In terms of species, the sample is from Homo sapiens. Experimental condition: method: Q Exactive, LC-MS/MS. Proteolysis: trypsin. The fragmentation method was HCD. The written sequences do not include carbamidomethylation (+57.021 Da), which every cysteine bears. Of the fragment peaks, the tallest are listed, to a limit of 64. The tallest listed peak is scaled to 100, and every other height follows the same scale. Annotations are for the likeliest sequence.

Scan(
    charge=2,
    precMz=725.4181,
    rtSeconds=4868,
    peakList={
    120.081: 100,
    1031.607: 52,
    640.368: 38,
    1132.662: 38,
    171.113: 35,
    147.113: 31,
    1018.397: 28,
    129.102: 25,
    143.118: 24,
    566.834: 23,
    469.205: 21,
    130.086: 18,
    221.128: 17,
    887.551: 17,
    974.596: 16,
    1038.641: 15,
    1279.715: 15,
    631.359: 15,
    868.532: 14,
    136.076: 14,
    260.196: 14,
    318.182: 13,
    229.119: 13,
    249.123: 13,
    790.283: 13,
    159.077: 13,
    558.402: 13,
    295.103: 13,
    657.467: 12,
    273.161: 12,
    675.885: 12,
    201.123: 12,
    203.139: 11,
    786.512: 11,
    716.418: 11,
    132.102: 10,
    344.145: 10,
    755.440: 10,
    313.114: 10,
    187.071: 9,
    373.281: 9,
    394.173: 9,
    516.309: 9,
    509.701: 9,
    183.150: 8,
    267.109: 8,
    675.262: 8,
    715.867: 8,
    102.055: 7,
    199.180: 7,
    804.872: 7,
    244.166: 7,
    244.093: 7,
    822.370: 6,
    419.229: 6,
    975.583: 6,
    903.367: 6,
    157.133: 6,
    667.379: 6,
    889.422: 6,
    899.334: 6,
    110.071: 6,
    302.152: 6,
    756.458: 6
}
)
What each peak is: 102.055 [imm. E]; 120.081 [imm. F]; 129.102 [y1-H2O]; 130.086 [y1-NH3]; 143.118 [a2]; 147.113 [y1]; 159.077 [int. TG]; 171.113 [b2]; 201.123 [int. EV-CO]; 221.128 [int. FT-CO]; 229.119 [int. EV]; 249.123 [int. FT]; 260.196 [y2]; 318.182 [b3]; 373.281 [y3]; 419.229 [b4]; 516.309 [y10++]; 558.402 [y5]; 566.834 [y11++]; 631.359 [y12-H2O++]; 640.368 [y12++]; 657.467 [y6]; 667.379 [y13-NH3++]; 675.885 [y13++]; 716.418 [precursor-H2O++]; 786.512 [y7]; 887.551 [y8]; 974.596 [y9]; 1031.607 [y10]; 1132.662 [y11]; 1279.715 [y12]
Call: VAFTGSTEVGKLIK
Certainty: firm
Mass error: -1.5 ppm
Protein: Aldehyde dehydrogenase 1A1 (ALDH1A1, P00352)
Position in protein: 242-255
Order not fixed by the main ion series: G10-K11